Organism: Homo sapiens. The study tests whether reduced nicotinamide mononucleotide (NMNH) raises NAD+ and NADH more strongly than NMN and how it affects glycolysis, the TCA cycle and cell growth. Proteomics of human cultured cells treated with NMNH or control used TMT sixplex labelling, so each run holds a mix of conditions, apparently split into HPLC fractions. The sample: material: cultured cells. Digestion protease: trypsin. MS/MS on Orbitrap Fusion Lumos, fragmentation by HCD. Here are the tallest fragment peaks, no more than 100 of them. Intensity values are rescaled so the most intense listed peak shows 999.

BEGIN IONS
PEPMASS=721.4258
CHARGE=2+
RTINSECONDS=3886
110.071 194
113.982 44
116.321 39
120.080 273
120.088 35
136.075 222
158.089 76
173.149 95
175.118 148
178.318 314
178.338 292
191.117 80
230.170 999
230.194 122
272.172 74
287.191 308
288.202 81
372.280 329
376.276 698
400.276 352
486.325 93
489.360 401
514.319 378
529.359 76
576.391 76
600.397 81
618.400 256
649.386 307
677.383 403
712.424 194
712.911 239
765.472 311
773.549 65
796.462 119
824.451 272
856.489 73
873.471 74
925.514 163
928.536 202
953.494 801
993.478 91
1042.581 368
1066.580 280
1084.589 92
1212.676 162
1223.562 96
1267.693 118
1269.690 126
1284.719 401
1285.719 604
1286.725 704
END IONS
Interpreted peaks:
- 120.080: imm F
- 136.075: imm Y
- 230.170: whole tag
- 287.191: b1
- 372.280: a2
- 376.276: y1
- 400.276: b2
- 486.325: a3
- 489.360: y2
- 514.319: b3
- 600.397: y3-H2O
- 618.400: y3
- 649.386: a4
- 677.383: b4
- 712.424: parent-H2O++
- 712.911: parent-NH3++
- 765.472: y4
- 824.451: b5
- 928.536: y5
- 953.494: b6
- 1042.581: y6
- 1066.580: b7
Candidates, best first: {"[TMT6plex]-GINYFEIK[TMT6plex]": "99%"}
Formula: C63[13C]8H110N12[15N]2O17 | Theoretical neutral mass: 1440.8382 Da | Share of listed intensity explained: 63% | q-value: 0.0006 | Source protein: Ezrin (EZR, P15311) | Organism: Homo sapiens | Cleavage: one end was not made by the enzyme | Order not shown by the fragments: none